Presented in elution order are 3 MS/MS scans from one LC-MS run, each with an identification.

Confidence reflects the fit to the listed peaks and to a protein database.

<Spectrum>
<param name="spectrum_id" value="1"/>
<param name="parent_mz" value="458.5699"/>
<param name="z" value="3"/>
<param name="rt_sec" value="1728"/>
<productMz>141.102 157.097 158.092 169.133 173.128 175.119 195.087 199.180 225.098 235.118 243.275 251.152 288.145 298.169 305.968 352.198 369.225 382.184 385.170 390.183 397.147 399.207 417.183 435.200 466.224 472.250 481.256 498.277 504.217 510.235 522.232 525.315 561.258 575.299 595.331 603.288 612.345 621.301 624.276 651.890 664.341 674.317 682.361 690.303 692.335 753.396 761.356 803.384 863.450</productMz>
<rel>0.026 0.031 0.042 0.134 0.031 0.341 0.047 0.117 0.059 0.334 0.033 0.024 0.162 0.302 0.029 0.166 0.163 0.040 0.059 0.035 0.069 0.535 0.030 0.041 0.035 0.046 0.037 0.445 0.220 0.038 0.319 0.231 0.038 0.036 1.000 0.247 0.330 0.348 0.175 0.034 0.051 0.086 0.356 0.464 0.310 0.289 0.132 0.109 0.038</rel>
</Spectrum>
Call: HPAESVASPVSHR
Posterior probability: 99%
Molecular formula: C58H92N20O19
Backbone bonds with an ion: 9 of 12
Marked peaks:
mz,ion
158.09,y(1)-NH3
175.12,y(1)
225.10,internal SH
235.12,b(2)
288.15,b(3)-H2O
298.17,y(5)^2
382.18,y(3)-NH3
385.17,internal PAES
390.18,b(8)^2
399.21,y(3)
417.18,b(4)-H2O
435.20,b(4)
481.26,y(4)-NH3
498.28,y(4)
504.22,b(5)-H2O
522.23,b(5)
595.33,y(5)
603.29,b(6)-H2O
621.30,b(6)
664.34,a(7)
674.32,b(7)-H2O
682.36,y(6)
692.34,b(7)
753.40,y(7)
761.36,b(8)-H2O

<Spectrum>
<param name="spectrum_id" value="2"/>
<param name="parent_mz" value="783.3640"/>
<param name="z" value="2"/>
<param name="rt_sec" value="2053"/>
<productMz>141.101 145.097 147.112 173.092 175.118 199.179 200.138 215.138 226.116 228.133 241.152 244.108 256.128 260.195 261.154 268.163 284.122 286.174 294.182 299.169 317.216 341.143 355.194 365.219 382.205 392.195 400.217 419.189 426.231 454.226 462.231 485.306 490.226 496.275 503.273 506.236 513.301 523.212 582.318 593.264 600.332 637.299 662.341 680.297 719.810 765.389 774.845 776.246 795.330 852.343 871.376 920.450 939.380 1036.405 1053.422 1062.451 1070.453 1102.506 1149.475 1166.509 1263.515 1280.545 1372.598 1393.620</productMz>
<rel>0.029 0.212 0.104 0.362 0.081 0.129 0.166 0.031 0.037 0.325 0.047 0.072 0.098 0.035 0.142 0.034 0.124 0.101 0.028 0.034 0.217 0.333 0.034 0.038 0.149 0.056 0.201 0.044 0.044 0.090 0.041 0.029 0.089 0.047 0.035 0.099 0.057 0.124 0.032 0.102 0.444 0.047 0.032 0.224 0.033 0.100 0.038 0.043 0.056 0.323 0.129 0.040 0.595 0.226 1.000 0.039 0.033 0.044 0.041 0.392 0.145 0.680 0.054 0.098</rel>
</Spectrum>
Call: TAINLNSGDSSNMNK
Posterior probability: 99%
Molecular formula: C61H104N20O26S
Backbone bonds with an ion: 13 of 14
Marked peaks:
mz,ion
145.10,a(2)
147.11,y(1)
173.09,b(2)
200.14,internal IN-CO
228.13,internal IN
261.15,y(2)
268.16,b(3)-H2O
286.17,b(3)
299.17,internal AIN
382.21,b(4)-H2O
392.20,y(3)
400.22,b(4)
485.31,a(5)
496.28,b(5)-NH3
506.24,y(4)
513.30,b(5)
593.26,y(5)
680.30,y(6)
774.85,prec-NH3^2
795.33,y(7)
852.34,y(8)
939.38,y(9)
1036.41,y(10)-NH3
1053.42,y(10)
1149.48,y(11)-NH3
1166.51,y(11)
1263.52,y(12)-NH3
1280.55,y(12)
1393.62,y(13)

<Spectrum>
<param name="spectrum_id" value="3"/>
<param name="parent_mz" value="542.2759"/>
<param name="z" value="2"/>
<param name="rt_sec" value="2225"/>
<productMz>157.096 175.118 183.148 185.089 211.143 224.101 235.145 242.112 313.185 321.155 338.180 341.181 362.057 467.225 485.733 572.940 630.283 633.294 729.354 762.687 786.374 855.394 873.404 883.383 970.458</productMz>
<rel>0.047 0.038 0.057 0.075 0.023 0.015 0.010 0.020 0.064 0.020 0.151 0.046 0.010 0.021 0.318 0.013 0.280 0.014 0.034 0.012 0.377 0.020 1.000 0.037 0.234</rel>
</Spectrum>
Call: LPSGVYEYR
Posterior probability: 99%
Molecular formula: C50H74N12O15
Backbone bonds with an ion: 8 of 8
Marked peaks:
mz,ion
157.10,internal GV
175.12,y(1)
183.15,a(2)
211.14,b(2)
224.10,internal PSG-H2O
242.11,internal PSG
321.16,y(2)-NH3
338.18,y(2)
341.18,internal PSGV
467.23,y(3)
485.73,y(8)^2
630.28,y(4)
729.35,y(5)
786.37,y(6)
855.39,y(7)-H2O
873.40,y(7)
970.46,y(8)

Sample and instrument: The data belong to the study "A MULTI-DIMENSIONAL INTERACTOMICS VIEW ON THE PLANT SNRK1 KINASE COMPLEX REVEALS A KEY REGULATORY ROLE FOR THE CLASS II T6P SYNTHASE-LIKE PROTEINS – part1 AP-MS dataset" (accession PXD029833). Derived from Arabidopsis thaliana. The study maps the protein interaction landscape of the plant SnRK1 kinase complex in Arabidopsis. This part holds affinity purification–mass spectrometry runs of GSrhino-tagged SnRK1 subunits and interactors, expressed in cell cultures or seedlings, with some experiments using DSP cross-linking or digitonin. enzyme=trypsin.